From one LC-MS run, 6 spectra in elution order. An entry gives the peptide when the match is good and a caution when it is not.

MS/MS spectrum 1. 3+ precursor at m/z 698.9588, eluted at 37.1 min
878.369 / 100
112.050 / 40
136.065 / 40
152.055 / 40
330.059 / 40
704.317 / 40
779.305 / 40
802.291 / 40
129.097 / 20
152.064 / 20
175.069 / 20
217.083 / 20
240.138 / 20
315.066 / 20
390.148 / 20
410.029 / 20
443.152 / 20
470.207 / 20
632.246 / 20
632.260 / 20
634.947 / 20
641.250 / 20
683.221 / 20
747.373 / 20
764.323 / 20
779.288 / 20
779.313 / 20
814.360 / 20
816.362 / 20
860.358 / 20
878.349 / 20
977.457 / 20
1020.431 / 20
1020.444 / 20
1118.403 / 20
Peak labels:
- 443.152: y3
- 802.291: y6
- 1118.403: y9
- 632.246: b6
- 779.288: b7
- 390.148: b7++
- 878.349: b8
- 217.083: y2-H3PO4
- 683.221: y5-H2O
- 704.317: y6-H3PO4
- 1020.444: y9-H3PO4
- 814.360: b8-CH4SO
- 860.358: b8-H2O
- 175.069: a2
Leading candidate: DSADKDM(+15.99)VVSTQTEEKS(+79.97)E - 85%
Formula: C79H132N21O41PS
Calculated mass: 2093.8348 Da
Taxon: Chlamydomonas reinhardtii

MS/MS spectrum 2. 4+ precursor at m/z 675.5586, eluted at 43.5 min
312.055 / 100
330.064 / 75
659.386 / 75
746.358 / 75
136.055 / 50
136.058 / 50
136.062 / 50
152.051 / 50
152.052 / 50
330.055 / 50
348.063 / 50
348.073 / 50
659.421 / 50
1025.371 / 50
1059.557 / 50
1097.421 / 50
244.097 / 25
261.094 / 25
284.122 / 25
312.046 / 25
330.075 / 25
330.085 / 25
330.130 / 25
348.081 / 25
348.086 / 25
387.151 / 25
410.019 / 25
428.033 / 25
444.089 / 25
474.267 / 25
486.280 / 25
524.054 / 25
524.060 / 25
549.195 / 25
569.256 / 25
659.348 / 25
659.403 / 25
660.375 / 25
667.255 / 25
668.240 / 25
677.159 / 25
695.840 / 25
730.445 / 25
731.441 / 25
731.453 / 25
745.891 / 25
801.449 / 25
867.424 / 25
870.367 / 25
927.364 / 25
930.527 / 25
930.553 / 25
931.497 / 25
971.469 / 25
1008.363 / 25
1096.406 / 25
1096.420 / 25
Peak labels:
- 659.386: y6
- 1059.557: y10
- 667.255: b5
- 1025.371: b9
- 1096.406: b10
- 474.267: y4-NH3
- 870.367: b8-H3PO4
Leading candidate: VRS(+79.97)EDEGDGAITSGDAEEAAPASTKR - 90%
Formula: C104H172N33O49P
Calculated mass: 2698.1719 Da
Taxon: Chlamydomonas reinhardtii

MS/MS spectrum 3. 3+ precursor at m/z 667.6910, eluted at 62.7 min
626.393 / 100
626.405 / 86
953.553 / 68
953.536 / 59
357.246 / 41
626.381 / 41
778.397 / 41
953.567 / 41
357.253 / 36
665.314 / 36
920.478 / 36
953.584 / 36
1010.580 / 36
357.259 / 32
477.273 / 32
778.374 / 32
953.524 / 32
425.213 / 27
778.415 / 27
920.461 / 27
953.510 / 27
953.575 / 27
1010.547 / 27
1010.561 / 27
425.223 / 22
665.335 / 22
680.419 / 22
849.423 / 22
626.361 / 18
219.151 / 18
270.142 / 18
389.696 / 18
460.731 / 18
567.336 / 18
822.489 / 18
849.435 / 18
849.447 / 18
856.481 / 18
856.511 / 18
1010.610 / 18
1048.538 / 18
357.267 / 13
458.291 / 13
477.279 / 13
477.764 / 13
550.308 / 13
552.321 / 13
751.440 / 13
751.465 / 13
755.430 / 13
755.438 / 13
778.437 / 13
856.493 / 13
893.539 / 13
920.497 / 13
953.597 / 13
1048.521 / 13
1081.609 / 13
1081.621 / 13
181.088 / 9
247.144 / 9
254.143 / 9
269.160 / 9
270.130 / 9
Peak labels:
- 357.253: y3
- 458.291: y4
- 626.393: y6
- 755.430: y7
- 856.481: y8
- 953.524: y9
- 477.273: y9++
- 1010.547: y10
- 1081.609: y11
- 665.314: b6
- 778.397: b7
- 389.696: b7++
- 849.423: b8
- 425.213: b8++
- 920.461: b9
- 460.731: b9++
- 1048.521: b11
- 269.160: b3-H3PO4
- 567.336: b6-H3PO4
- 680.419: b7-H3PO4
- 751.440: b8-H3PO4
- 822.489: b9-H3PO4
Leading candidate: KAS(+79.97)IANLAAAGPTEPATPIK - 99%
Formula: C85H146N23O30P
Calculated mass: 2000.0344 Da
Taxon: Chlamydomonas reinhardtii

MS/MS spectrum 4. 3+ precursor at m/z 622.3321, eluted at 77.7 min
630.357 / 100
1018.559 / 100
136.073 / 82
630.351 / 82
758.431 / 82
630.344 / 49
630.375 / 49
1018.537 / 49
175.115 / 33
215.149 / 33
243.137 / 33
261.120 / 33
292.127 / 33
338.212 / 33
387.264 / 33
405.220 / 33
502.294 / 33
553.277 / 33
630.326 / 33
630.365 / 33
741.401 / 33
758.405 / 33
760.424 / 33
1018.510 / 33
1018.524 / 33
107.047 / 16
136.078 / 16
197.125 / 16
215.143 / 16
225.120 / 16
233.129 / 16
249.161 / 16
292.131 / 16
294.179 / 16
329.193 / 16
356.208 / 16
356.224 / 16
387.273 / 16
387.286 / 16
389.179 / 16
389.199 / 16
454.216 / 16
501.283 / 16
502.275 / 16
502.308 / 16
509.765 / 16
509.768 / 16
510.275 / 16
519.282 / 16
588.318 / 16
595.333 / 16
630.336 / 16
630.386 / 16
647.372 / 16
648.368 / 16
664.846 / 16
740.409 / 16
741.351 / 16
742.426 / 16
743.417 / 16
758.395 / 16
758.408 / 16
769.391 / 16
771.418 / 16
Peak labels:
- 387.273: y3
- 502.294: y4
- 630.357: y5
- 758.408: y6
- 1018.537: y8
- 509.768: y8++
- 553.277: y9++
- 243.137: b2
- 356.224: b3
- 519.282: b4
- 760.424: b6
- 740.409: y6-H2O
- 741.401: y6-NH3
- 664.846: y11-H2O++
- 225.120: b2-H2O
- 338.212: b3-H2O
- 742.426: b6-H2O
- 215.143: a2
- 389.179: int PYQ
- 136.078: imm Y
Leading candidate: EILYQLSPYQQDVIR - 99%
Formula: C85H133N21O26
Calculated mass: 1863.9731 Da
Taxon: Chlamydomonas reinhardtii

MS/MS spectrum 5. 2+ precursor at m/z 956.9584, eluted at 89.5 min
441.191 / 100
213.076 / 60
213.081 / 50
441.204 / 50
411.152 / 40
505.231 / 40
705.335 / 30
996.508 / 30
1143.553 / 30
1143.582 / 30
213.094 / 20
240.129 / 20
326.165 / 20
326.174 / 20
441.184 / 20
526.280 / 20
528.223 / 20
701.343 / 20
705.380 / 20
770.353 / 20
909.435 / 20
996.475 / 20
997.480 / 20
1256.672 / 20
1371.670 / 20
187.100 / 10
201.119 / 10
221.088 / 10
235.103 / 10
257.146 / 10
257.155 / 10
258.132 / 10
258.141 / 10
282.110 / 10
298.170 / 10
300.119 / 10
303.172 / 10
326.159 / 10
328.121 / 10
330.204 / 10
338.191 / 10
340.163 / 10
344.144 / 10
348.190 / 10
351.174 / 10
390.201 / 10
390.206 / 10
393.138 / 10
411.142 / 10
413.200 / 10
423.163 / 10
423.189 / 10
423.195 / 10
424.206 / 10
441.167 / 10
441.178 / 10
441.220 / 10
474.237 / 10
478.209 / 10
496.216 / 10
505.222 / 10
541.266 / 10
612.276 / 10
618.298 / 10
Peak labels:
- 390.201: y3
- 505.222: y4
- 618.298: y5
- 705.335: y6
- 909.435: y8
- 996.475: y9
- 1143.553: y10
- 770.353: b7
- 258.141: y2-NH3
- 411.152: b4-H2O
- 997.480: y9 iso1
Leading candidate: ESPDLDIFSGFSLDDQK - 90%
Formula: C84H125N19O32
Calculated mass: 1911.8738 Da
Taxon: Chlamydomonas reinhardtii

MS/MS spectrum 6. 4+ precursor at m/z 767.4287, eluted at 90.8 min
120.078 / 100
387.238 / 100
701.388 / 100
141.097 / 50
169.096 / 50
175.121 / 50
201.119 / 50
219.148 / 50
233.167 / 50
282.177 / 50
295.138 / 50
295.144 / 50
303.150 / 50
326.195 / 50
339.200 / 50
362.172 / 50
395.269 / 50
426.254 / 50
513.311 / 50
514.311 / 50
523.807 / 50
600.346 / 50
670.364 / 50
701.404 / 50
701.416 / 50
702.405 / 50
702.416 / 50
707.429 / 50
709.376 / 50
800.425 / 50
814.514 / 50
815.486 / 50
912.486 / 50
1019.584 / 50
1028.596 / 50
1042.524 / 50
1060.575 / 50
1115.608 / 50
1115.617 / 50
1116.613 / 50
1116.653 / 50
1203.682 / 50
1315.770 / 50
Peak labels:
- 175.121: y1
- 513.311: y5
- 701.388: y7
- 1115.617: y11
- 600.346: b7
- 912.486: b11
- 1116.613: y11 iso1
Leading candidate: LVAGTGTSGPAFVPAGSPIAISPGFLTSPAVAR - 60%

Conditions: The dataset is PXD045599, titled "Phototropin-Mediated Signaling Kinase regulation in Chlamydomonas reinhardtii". Material from Chlamydomonas reinhardtii was analysed. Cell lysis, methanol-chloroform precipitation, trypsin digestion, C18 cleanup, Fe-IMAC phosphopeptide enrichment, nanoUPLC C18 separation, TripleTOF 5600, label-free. Peptides were generated by digestion with trypsin. The mass spectrometer was TripleTOF 5600.